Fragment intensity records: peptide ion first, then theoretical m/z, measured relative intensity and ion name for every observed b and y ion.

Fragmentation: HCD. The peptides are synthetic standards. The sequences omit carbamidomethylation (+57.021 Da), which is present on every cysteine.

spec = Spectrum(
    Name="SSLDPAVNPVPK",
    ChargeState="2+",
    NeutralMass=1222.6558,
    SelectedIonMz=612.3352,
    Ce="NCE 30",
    mz_array=[147.11, 175.07, 244.17, 288.16, 403.18, 411.25, 440.29, 468.76, 554.33, 653.40, 670.34, 724.44, 784.38, 821.49, 936.51, 980.50, 1049.60],
    intensity_array=[40, 240, 290, 60, 250, 420, 100, 30, 110, 70, 30, 70, 20, 1000, 280, 20, 50],
    assignment=["y1+", "b2+", "y2+", "b3+", "b4+", "y8++", "y4+", "y9++", "y5+", "y6+", "b7+", "y7+", "b8+", "y8+", "y9+", "b10+", "y10+"]
)

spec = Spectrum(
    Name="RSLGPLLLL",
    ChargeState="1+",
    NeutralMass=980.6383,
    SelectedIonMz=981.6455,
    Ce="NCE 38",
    mz_array=[244.14, 245.19, 357.22, 414.25, 568.41, 624.38, 737.47, 850.55],
    intensity_array=[806, 333, 583, 722, 306, 667, 1000, 972],
    assignment=["b2+", "y2+", "b3+", "b4+", "y5+", "b6+", "b7+", "b8+"]
)

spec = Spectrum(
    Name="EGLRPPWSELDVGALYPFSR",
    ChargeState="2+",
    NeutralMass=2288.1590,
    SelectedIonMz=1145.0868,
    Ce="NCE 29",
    mz_array=[456.26, 917.46, 1009.55, 1080.57, 1280.63, 1833.92],
    intensity_array=[333, 333, 1000, 1000, 667, 333],
    assignment=["b4+", "y16++", "y9+", "y19++", "b11+", "y16+"]
)

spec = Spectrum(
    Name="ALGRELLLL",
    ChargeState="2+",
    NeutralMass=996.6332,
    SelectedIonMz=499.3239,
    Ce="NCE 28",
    mz_array=[132.10, 185.13, 245.19, 320.69, 377.23, 398.25, 433.78, 527.29, 640.38, 753.46, 813.52, 866.55],
    intensity_array=[250, 30, 280, 30, 90, 30, 30, 20, 190, 1000, 130, 400],
    assignment=["y1+", "b2+", "y2+", "b6++", "b7++", "b4+", "b8++", "b5+", "b6+", "b7+", "y7+", "b8+"]
)

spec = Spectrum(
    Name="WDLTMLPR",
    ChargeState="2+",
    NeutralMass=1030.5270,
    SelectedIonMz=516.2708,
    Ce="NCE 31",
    mz_array=[175.12, 272.17, 302.11, 385.26, 415.20, 516.30, 617.34, 730.43, 845.45],
    intensity_array=[70, 260, 550, 230, 70, 560, 890, 1000, 780],
    assignment=["y1+", "y2+", "b2+", "y3+", "b3+", "y4+", "y5+", "y6+", "y7+"]
)

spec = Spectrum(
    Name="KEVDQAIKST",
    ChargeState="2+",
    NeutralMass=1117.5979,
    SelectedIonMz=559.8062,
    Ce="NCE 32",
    mz_array=[120.07, 207.10, 258.14, 300.65, 335.19, 357.21, 448.28, 472.24, 500.28, 519.31, 600.30, 647.37, 671.34, 762.40, 784.42, 861.47, 912.51, 990.51],
    intensity_array=[128, 359, 103, 26, 744, 205, 128, 282, 462, 77, 154, 103, 590, 128, 1000, 205, 180, 154],
    assignment=["y1+", "y2+", "b2+", "b5++", "y3+", "b3+", "y4+", "b4+", "b9++", "y5+", "b5+", "y6+", "b6+", "y7+", "b7+", "y8+", "b8+", "y9+"]
)

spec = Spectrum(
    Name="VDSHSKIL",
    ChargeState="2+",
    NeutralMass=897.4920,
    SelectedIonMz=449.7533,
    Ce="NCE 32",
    mz_array=[132.10, 215.10, 245.19, 299.19, 302.13, 327.66, 342.71, 373.28, 384.21, 400.22, 439.19, 460.31, 526.23, 597.37, 654.32, 684.40, 767.40, 799.43],
    intensity_array=[1000, 600, 290, 390, 50, 80, 810, 150, 270, 590, 290, 370, 480, 270, 730, 300, 250, 380],
    assignment=["y1+", "b2+", "y2+", "y5++", "b3+", "b6++", "y6++", "y3+", "b7++", "y7++", "b4+", "y4+", "b5+", "y5+", "b6+", "y6+", "b7+", "y7+"]
)

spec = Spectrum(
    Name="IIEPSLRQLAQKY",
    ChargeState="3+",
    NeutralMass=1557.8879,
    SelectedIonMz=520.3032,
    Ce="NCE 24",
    mz_array=[182.08, 227.18, 310.18, 356.22, 438.23, 509.27, 553.82, 602.35, 666.87, 723.41],
    intensity_array=[40, 720, 50, 150, 10, 20, 20, 690, 1000, 260],
    assignment=["y1+", "b2+", "y2+", "b3+", "y3+", "y4+", "y9++", "y10++", "y11++", "y12++"]
)